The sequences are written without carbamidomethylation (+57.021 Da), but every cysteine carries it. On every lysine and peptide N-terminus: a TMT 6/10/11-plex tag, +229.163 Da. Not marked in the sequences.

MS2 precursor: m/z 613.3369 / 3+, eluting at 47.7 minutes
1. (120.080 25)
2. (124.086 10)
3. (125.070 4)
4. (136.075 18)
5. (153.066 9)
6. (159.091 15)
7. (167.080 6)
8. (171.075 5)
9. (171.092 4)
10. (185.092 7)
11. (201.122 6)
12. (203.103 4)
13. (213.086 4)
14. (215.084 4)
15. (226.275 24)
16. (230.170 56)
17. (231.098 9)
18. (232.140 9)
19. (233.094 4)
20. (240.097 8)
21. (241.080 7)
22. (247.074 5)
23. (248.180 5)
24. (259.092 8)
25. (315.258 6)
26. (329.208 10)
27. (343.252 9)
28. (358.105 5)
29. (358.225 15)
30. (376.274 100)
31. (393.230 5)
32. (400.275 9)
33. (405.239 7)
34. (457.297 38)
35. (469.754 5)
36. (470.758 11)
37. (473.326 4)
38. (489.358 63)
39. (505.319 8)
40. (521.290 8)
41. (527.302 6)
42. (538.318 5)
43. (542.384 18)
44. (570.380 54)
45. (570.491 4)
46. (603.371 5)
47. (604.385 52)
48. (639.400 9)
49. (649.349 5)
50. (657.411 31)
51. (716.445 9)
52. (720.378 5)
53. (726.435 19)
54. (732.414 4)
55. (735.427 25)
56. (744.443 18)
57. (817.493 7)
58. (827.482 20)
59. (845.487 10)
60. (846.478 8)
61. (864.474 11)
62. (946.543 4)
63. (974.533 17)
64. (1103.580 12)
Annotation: 376.274 y1 +K; 489.358 y2 +L; 604.385 y3 +D; 735.427 y4 +M; 864.474 y5 +E; 343.252 b1 +L; 400.275 b2 +G; 457.297 b3 +G; 570.380 b4 +I; 657.411 b5 +S; 744.443 b6 +S; 845.487 b7 +T; 974.533 b8 +E; 1103.580 b9 +E; 639.400 b5-H2O; 726.435 b6-H2O; 827.482 b7-H2O; 315.258 a1; 542.384 a4; 716.445 a6; 817.493 a7; 946.543 a8; 201.122 internal IS; 203.103 internal TE-CO; 213.086 internal TE-H2O; 231.098 internal TE; 241.080 internal EE-H2O; 247.074 internal MD; 259.092 internal EE; 230.170 whole tag
Match: LGGISSTEEMDLK - 99%
Formula: C73[13C]8H138N16[15N]2O27S; Calculated mass: 1836.9909 Da; Precursor mass error: -1.1 ppm; Share of listed intensity explained: 70%

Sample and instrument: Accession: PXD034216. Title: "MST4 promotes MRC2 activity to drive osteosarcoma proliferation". The biological material was derived from Homo sapiens. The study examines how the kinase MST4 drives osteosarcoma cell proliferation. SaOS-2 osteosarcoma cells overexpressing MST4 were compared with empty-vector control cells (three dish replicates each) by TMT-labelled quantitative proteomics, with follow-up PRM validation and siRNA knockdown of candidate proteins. The digest was prepared with trypsin. Spectra were recorded on Orbitrap Fusion using HCD fragmentation.